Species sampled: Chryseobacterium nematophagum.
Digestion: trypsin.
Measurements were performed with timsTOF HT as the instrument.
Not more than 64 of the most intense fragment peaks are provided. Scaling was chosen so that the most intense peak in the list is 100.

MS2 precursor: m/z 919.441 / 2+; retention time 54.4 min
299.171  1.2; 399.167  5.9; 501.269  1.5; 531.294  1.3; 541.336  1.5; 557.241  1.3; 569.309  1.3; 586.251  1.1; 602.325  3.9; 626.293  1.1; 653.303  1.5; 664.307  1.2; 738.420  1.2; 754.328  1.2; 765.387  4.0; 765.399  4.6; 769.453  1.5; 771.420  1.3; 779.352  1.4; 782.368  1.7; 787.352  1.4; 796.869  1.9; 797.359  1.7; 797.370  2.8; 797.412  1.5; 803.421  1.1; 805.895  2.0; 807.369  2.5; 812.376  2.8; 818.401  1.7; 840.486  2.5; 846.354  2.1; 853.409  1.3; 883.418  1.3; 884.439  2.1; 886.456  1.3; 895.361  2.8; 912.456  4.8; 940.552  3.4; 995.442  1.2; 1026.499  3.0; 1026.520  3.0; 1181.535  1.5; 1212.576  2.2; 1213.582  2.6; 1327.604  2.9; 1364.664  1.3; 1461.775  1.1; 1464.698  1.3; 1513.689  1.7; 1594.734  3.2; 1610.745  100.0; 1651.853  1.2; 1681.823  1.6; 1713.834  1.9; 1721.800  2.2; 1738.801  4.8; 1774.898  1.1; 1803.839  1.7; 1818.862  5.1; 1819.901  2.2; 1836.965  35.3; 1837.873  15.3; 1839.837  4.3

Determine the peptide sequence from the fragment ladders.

A precursor at m/z 919.441 with charge 2+ means a neutral mass of 1836.867 Da.

The y series goes from the C-terminus, and its starting value is water plus a proton (19.018):
y? 531.294: +512.276 = an unresolved gap
y? 602.325: +71.031 = A
y? 765.387: +163.062 = Y
y? 912.456: +147.069 = F
y? 1026.499: +114.043 = N
y? 1212.576: +186.077 = W
y? 1327.604: +115.028 = D
y? 1513.689: +186.085 = W
y? 1610.745: +97.056 = P
y? 1738.801: +128.056 = Q
Difference between MH+ and the last y ion: 99.07 = V

b ions, from the N-terminus, starting at a proton (1.007):
b? 626.293: +625.286 = an unresolved gap
b? 812.376: +186.083 = W

From these steps alone: VQPWDWNFYA[gap 512.276].

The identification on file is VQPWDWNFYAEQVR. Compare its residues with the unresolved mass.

- EQVR: calculated 512.271, observed 512.276
Its calculated mass is 1836.858 Da, and the precursor gives 1836.867.

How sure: 0.99
Fragment matches: {"399.167": "internal PWD", "531.294": "y4", "602.325": "y5", "626.293": "b5", "664.307": "y10++", "765.387": "y6", "796.869": "y12-H2O++", "797.359": "y12-NH3++", "797.370": "y12-H2O++ M+1", "812.376": "b6", "846.354": "internal PWDWNF", "912.456": "y7", "1026.499": "y8", "1212.576": "y9", "1213.582": "y9 M+1", "1327.604": "y10", "1513.689": "y11", "1610.745": "y12", "1738.801": "y13", "1837.873": "p"}